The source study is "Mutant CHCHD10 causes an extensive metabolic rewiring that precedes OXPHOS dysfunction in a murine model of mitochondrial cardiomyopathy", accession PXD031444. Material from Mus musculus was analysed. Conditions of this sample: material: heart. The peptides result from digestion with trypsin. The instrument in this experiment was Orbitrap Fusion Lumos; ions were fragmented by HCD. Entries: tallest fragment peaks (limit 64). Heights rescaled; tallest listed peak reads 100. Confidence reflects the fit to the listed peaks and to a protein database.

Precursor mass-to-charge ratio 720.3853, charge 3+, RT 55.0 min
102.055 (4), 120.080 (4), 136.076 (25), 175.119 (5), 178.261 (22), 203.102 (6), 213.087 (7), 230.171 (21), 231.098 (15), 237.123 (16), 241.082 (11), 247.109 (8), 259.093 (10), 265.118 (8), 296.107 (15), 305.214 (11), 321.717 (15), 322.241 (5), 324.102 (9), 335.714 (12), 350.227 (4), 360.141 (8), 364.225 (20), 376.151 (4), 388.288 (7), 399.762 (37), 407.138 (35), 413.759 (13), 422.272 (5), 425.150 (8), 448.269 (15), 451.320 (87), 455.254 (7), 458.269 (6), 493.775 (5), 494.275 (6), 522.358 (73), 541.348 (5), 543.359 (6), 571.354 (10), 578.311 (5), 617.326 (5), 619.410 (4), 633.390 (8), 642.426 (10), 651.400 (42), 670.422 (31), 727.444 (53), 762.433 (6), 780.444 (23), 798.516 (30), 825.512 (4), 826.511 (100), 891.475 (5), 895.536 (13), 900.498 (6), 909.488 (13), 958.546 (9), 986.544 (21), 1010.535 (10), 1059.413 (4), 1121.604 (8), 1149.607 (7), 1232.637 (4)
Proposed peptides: {"(tmtpro)-H(ox)LVGVC(cam)YTEEEAK(tmtpro)": "90%"}
Modified residues: a TMTpro tag on the N-terminus, oxidation on H1, carbamidomethylation on C6 and a TMTpro tag on K13 | Precursor error: +5.3 ppm | Intensity explained: 81% | Bond coverage: 12 of 12 | Taxon: Mus musculus
Fragment matches: imm. E 102.055 | imm. Y 136.076 | int TE-CO 203.102 | int TE-H2O 213.087 | int TE 231.098 | int YT-CO 237.123 | int EE-H2O 241.082 | int YT-H2O 247.109 | int EE 259.093 | int YT 265.118 | int C(cam)Y-CO 296.107 | tag ion 305.214 | int C(cam)Y 324.102 | b3++ 335.714 | int TEE 360.141 | b4++ 364.225 | int C(cam)YT-H2O 407.138 | b5++ 413.759 | int C(cam)YT 425.150 | y1 451.320 | b1 458.269 | b6++ 493.775 | b6++ isotope 494.275 | y2 522.358 | a2 543.359 | b2 571.354 | y3-H2O 633.390 | a3 642.426 | y3 651.400 | b3 670.422 | b4 727.444 | y4-H2O 762.433 | y4 780.444 | a5 798.516 | b5 826.511 | y5-H2O 891.475 | y5 909.488 | a6 958.546 | b6 986.544 | y6 1010.535 | a7 1121.604 | b7 1149.607 | b8-H2O 1232.637